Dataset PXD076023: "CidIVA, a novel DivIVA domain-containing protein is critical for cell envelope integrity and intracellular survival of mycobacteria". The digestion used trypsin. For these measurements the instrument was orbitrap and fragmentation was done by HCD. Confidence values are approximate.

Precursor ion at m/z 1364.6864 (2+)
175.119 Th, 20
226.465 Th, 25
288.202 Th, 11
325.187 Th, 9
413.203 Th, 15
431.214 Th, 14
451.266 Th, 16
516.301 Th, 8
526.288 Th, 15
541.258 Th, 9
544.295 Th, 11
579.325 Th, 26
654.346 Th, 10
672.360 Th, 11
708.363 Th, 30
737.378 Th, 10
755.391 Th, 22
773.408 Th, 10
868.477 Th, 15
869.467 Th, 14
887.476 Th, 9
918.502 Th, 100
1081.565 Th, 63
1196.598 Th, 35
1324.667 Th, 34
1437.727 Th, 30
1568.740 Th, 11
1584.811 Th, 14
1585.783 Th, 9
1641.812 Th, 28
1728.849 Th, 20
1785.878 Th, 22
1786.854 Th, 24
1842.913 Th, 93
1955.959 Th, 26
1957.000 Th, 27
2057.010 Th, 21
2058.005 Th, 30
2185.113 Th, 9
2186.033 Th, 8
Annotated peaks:
mz,ion
175.119,y1 +R
288.202,y2 +I
451.266,y3 +Y
579.325,y4 +Q
708.363,y5 +E
918.502,y7 +PI
1081.565,y8 +Y
1196.598,y9 +D
1324.667,y10 +Q
1437.727,y11 +L
1584.811,y12 +F
1641.812,y13 +G
1728.849,y14 +S
1785.878,y15 +G
1842.913,y16 +G
1955.959,y17 +L
2057.010,y18 +T
2185.113,y19 +Q
431.214,b4
544.295,b5 +L
672.360,b6 +Q
773.408,b7 +T
413.203,b4-H2O
526.288,b5-H2O
654.346,b6-H2O
755.391,b7-H2O
868.477,b8-H2O
869.467,b8-NH3
516.301,a5
2058.005,y18 13C
Putative peptide: LTESLQTLGGSGFLQDYPIEQYIR (0.90)
Modified residues: none
Theoretical neutral mass: 2727.3756 Da
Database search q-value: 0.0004
Measured neutral mass: 2727.358 Da
Order taken from the database: L1-S4, P18-I19